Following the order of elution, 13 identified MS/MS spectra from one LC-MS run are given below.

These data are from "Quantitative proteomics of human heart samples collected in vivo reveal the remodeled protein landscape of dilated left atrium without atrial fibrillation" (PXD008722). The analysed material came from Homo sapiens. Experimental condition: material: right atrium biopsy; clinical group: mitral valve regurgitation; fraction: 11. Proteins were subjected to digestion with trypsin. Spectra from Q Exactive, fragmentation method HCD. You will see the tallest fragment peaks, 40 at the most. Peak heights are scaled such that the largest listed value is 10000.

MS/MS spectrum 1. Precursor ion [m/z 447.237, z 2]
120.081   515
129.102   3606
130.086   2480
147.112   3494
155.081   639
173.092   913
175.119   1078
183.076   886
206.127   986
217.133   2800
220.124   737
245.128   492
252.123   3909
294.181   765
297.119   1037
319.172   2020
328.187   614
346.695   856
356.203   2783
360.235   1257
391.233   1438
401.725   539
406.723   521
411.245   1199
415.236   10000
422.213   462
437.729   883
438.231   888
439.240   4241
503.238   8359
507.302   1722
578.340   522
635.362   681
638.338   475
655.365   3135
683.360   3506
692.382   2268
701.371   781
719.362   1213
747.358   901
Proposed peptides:
- RQAM(ox)PFK [near certain, 99%]
Matched intensity: 64% | Precursor neutral mass: 892.459 Da
Marked peaks: 147.112 (y1); 294.181 (y2); 391.233 (y3); 356.203 (b3); 503.238 (b4); 252.123 (b4++); 747.358 (b6); 129.102 (y1-H2O); 130.086 (y1-NH3); 439.240 (b4-CH4SO); 683.360 (b6-CH4SO); 719.362 (a6); 415.236 (p-CH4SO++); 438.231 (p-H2O++); 120.081 (Imm-F)

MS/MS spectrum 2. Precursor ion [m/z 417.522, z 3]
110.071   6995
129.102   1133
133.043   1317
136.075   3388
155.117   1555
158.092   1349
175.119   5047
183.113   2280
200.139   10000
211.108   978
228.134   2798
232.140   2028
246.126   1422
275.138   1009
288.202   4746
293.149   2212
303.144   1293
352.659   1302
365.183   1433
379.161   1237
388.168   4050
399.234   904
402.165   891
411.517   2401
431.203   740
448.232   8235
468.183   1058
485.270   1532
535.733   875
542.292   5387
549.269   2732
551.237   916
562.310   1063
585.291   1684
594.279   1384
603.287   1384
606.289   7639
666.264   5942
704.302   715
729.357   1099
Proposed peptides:
- YRAC(cam)DHC(cam)LR [near certain, 99%]
Matched intensity: 46% | Precursor neutral mass: 1249.544 Da
Marked peaks: 175.119 (y1); 288.202 (y2); 448.232 (y3); 585.291 (y4); 293.149 (y4++); 551.237 (b4); 666.264 (b5); 402.165 (b6++); 158.092 (y1-NH3); 431.203 (y3-NH3); 535.733 (y8-NH3++); 303.144 (b2-NH3); 411.517 (p-H2O+++); 110.071 (Imm-H); 133.043 (Imm-C(cam)); 136.075 (Imm-Y)

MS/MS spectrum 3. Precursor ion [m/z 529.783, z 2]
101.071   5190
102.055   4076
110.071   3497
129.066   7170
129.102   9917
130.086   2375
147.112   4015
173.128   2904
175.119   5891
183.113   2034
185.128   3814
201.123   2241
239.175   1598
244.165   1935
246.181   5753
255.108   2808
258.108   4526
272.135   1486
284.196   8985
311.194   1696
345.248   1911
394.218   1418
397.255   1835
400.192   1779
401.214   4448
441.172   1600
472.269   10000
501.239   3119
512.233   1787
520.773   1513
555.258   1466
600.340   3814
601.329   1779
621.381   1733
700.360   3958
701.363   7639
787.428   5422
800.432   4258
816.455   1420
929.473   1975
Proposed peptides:
- DRPETVVSR [very likely, 90%]
Matched intensity: 23% | Precursor neutral mass: 1057.551 Da
Marked peaks: 175.119 (y1); 787.428 (y7); 394.218 (y7++); 472.269 (y8++); 272.135 (b2); 255.108 (b2-NH3); 520.773 (p-H2O++); 102.055 (Imm-E)

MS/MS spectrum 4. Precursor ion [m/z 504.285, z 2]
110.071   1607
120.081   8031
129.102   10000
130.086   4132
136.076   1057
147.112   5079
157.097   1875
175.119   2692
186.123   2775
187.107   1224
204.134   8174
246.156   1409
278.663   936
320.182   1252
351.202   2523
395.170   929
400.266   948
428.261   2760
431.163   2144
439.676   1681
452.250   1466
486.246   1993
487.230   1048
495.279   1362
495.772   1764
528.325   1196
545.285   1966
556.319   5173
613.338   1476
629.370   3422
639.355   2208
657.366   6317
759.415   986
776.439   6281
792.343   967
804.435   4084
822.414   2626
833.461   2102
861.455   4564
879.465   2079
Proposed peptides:
- RTGIQTFGK [near certain, 99%]
Matched intensity: 77% | Precursor neutral mass: 1006.555 Da
Marked peaks: 147.112 (y1); 204.134 (y2); 351.202 (y3); 452.250 (y4); 428.261 (b4); 556.319 (b5); 278.663 (b5++); 657.366 (b6); 804.435 (b7); 861.455 (b8); 129.102 (y1-H2O); 130.086 (y1-NH3); 186.123 (y2-H2O); 187.107 (y2-NH3); 639.355 (b6-H2O); 320.182 (b6-H2O++); 400.266 (a4); 528.325 (a5); 629.370 (a6); 776.439 (a7); 833.461 (a8); 495.279 (p-H2O++); 495.772 (p-NH3++); 120.081 (Imm-F)

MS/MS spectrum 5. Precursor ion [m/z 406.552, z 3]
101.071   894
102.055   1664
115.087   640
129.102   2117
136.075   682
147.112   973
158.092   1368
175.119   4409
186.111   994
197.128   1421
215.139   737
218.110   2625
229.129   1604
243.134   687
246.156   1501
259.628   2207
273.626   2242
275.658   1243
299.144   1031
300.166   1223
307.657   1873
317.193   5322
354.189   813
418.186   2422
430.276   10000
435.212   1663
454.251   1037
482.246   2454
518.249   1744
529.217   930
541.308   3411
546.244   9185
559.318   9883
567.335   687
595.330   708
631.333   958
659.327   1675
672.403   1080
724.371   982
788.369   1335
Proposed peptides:
- M(ox)RNQLELAAR [near certain, 99%]
Matched intensity: 78% | Precursor neutral mass: 1216.634 Da
Marked peaks: 175.119 (y1); 246.156 (y2); 317.193 (y3); 430.276 (y4); 559.318 (y5); 672.403 (y6); 418.186 (b3); 546.244 (b4); 273.626 (b4++); 659.327 (b5); 788.369 (b6); 158.092 (y1-NH3); 229.129 (y2-NH3); 300.166 (y3-NH3); 541.308 (y5-H2O); 354.189 (b3-CH4SO); 482.246 (b4-CH4SO); 529.217 (b4-NH3); 595.330 (b5-CH4SO); 724.371 (b6-CH4SO); 518.249 (a4); 631.333 (a5); 215.139 (internal LE-CO); 243.134 (internal LE); 101.071 (Imm-Q); 102.055 (Imm-E)

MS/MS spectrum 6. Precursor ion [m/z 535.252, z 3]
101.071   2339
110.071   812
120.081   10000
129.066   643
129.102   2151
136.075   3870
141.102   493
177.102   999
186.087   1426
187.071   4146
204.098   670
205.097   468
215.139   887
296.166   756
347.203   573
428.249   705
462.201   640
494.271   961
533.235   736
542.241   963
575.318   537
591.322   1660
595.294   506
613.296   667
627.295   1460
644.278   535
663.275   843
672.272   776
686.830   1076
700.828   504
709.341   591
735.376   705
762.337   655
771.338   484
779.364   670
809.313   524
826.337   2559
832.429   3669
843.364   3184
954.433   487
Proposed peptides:
- KDM(ox)ASNYKELGFQG [near certain, 99%]
Matched intensity: 60% | Precursor neutral mass: 1602.734 Da
Marked peaks: 204.098 (y2); 462.201 (b4); 663.275 (b6); 826.337 (b7); 954.433 (b8); 542.241 (b9++); 627.295 (b11++); 700.828 (b12++); 186.087 (y2-H2O); 187.071 (y2-NH3); 762.337 (b7-CH4SO); 809.313 (b7-NH3); 533.235 (b9-H2O++); 177.102 (internal GF-CO); 205.097 (internal GF); 428.249 (internal KELG); 101.071 (Imm-Q); 120.081 (Imm-F); 136.075 (Imm-Y)

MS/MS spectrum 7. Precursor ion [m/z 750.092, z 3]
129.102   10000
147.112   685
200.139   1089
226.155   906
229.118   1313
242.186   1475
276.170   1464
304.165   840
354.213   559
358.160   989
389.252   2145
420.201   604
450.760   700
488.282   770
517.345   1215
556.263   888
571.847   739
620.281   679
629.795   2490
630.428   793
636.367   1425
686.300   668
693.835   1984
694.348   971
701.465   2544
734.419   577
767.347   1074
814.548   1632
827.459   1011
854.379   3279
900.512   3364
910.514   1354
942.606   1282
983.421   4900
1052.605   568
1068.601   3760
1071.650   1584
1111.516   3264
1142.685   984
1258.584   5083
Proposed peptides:
- AKTQPTSLPKQPAPTTIGGLNK [very likely, 90%]
Matched intensity: 33% | Precursor neutral mass: 2247.254 Da
Marked peaks: 147.112 (y1); 488.282 (y5); 900.512 (y9); 450.760 (y9++); 1068.601 (y11); 910.514 (y18++); 200.139 (b2); 827.459 (b8); 1052.605 (b10); 129.102 (y1-H2O)
Likely also present: LDEAEQLALKGGKK (2+, m/z 750.42): 229.118 (b2); 358.160 (b3); 389.252 (y4); 517.345 (y5); 630.428 (y6); 686.300 (b6); 701.465 (y7); 814.548 (y8); 942.606 (y9); 1071.650 (y10); 1142.685 (y11)

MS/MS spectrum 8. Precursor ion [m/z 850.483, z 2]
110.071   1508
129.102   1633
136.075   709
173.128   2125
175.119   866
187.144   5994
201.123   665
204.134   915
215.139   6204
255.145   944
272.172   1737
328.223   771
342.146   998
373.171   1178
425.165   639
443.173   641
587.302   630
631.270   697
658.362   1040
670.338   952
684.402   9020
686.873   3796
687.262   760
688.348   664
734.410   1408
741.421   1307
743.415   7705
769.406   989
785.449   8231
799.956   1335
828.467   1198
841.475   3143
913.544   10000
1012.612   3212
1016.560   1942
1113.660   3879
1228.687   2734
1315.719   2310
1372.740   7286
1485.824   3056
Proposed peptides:
- TLLGSDTVKTPTTLPR [near certain, 99%]
Matched intensity: 90% | Precursor neutral mass: 1698.951 Da
Marked peaks: 175.119 (y1); 272.172 (y2); 684.402 (y6); 785.449 (y7); 913.544 (y8); 1012.612 (y9); 1113.660 (y10); 1228.687 (y11); 1372.740 (y13); 686.873 (y13++); 1485.824 (y14); 743.415 (y14++); 799.956 (y15++); 215.139 (b2); 328.223 (b3); 587.302 (b6); 688.348 (b7); 1016.560 (b10); 1315.719 (b13); 658.362 (b13++); 255.145 (y2-NH3); 734.410 (y14-H2O++); 670.338 (b7-H2O); 769.406 (b8-H2O); 187.144 (a2); 841.475 (p-H2O++); 173.128 (internal TV-CO); 201.123 (internal TV); 373.171 (internal LGSD)

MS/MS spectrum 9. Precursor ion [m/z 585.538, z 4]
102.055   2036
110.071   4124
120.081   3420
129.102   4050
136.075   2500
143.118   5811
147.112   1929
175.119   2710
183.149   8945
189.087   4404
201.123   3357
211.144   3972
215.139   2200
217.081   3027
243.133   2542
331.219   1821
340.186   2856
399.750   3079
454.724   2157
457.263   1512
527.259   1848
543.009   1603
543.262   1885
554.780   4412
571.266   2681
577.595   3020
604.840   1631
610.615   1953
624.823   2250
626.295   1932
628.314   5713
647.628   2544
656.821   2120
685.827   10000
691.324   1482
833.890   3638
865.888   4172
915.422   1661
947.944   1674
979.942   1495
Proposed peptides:
- GLPLEVSSEDHM(ox)DDGSPIRLR [very likely, 90%]
Matched intensity: 40% | Precursor neutral mass: 2338.123 Da
Marked peaks: 175.119 (y1); 399.750 (y7++); 457.263 (y8++); 656.821 (y11++); 865.888 (y15++); 577.595 (y15+++); 915.422 (y16++); 610.615 (y16+++); 979.942 (y17++); 691.324 (y18+++); 543.009 (y19++++); 624.823 (y11-CH4SO++); 833.890 (y15-CH4SO++); 947.944 (y17-CH4SO++); 143.118 (a2); 340.186 (internal PLE); 102.055 (Imm-E); 110.071 (Imm-H); 543.262 (y19++++ isotope)

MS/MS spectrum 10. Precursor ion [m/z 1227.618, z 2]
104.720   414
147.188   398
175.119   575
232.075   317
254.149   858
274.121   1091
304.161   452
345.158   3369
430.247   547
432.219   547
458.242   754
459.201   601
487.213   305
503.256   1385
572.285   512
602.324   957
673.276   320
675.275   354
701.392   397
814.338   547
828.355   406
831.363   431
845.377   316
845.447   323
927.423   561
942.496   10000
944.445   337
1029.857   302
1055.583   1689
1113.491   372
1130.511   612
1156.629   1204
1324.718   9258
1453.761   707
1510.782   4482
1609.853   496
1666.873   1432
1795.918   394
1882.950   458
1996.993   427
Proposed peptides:
- IC(cam)AINSEGVGEPATLPGSVVAQER [near certain, 99%]
Matched intensity: 92% | Precursor neutral mass: 2453.221 Da
Marked peaks: 175.119 (y1); 304.161 (y2); 432.219 (y3); 503.256 (y4); 602.324 (y5); 701.392 (y6); 845.447 (y8); 942.496 (y9); 1055.583 (y10); 1156.629 (y11); 1324.718 (y13); 1453.761 (y14); 1510.782 (y15); 1609.853 (y16); 1666.873 (y17); 1795.918 (y18); 1882.950 (y19); 1996.993 (y20); 274.121 (b2); 345.158 (b3); 458.242 (b4); 572.285 (b5); 845.377 (b8); 944.445 (b9); 1130.511 (b11); 828.355 (b8-NH3); 927.423 (b9-NH3); 1113.491 (b11-NH3); 430.247 (a4); 232.075 (internal C(cam)A); 459.201 (internal C(cam)AIN)

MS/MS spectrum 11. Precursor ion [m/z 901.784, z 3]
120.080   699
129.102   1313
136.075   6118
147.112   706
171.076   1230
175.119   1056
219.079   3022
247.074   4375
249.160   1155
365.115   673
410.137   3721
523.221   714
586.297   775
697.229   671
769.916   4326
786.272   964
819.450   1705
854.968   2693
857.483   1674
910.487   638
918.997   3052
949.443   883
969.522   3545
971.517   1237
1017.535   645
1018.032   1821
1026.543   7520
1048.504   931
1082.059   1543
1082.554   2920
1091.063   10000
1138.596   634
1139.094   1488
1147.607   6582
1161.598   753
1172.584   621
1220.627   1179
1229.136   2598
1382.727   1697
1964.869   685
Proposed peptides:
- DMYLENTQAVRPLGEEGPQTLSVR [near certain, 99%]
Matched intensity: 86% | Precursor neutral mass: 2702.330 Da
Marked peaks: 175.119 (y1); 857.483 (y8); 1172.584 (y11); 1382.727 (y13); 769.916 (y14++); 819.450 (y15++); 854.968 (y16++); 918.997 (y17++); 969.522 (y18++); 1026.543 (y19++); 1091.063 (y20++); 1147.607 (y21++); 1229.136 (y22++); 247.074 (b2); 410.137 (b3); 523.221 (b4); 910.487 (y17-NH3++); 1017.535 (y19-H2O++); 1018.032 (y19-NH3++); 1082.059 (y20-H2O++); 1082.554 (y20-NH3++); 1138.596 (y21-H2O++); 1139.094 (y21-NH3++); 1220.627 (y22-NH3++); 219.079 (a2); 136.075 (Imm-Y)

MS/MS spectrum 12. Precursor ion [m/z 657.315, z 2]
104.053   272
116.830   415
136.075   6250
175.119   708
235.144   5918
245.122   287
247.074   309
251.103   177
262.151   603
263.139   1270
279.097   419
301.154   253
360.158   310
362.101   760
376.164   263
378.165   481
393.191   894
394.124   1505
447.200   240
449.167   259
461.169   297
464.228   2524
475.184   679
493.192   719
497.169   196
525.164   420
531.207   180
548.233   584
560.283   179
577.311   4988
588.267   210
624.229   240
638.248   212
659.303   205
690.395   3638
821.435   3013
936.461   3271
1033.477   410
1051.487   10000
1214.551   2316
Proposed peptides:
- VYDDMILAMSR [near certain, 99%]
Matched intensity: 95% | Precursor neutral mass: 1312.615 Da
Marked peaks: 175.119 (y1); 262.151 (y2); 393.191 (y3); 464.228 (y4); 577.311 (y5); 690.395 (y6); 821.435 (y7); 936.461 (y8); 1051.487 (y9); 1214.551 (y10); 263.139 (b2); 378.165 (b3); 493.192 (b4); 624.229 (b5); 245.122 (y2-NH3); 376.164 (y3-NH3); 447.200 (y4-NH3); 560.283 (y5-NH3); 1033.477 (y9-H2O); 360.158 (b3-H2O); 475.184 (b4-H2O); 235.144 (a2); 247.074 (internal DM); 251.103 (internal YD-CO); 279.097 (internal YD); 362.101 (internal DDM); 394.124 (internal YDD); 525.164 (internal YDDM); 104.053 (Imm-M); 136.075 (Imm-Y)

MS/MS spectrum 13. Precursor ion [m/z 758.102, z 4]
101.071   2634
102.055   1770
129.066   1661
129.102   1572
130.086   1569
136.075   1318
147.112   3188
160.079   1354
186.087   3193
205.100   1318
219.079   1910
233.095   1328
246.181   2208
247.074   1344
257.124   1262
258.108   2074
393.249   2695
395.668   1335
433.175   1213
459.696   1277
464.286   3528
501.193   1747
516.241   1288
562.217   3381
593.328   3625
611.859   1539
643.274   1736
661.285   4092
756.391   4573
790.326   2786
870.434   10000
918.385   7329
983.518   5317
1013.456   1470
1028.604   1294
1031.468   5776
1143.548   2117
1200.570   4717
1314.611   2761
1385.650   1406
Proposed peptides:
- MTEAEVEQLLAGQEDANGC(cam)INYEAFVK [near certain, 99%]
Matched intensity: 88% | Precursor neutral mass: 3028.379 Da
Marked peaks: 147.112 (y1); 246.181 (y2); 393.249 (y3); 464.286 (y4); 593.328 (y5); 756.391 (y6); 870.434 (y7); 983.518 (y8); 1143.548 (y9); 1200.570 (y10); 1314.611 (y11); 1385.650 (y12); 233.095 (b2); 433.175 (b4); 562.217 (b5); 661.285 (b6); 790.326 (b7); 918.385 (b8); 1031.468 (b9); 129.102 (y1-H2O); 130.086 (y1-NH3); 643.274 (b6-H2O); 1013.456 (b9-H2O); 205.100 (a2); 129.066 (internal AG); 186.087 (internal GQ); 257.124 (internal AGQ); 258.108 (internal EQ); 101.071 (Imm-Q); 102.055 (Imm-E); 136.075 (Imm-Y)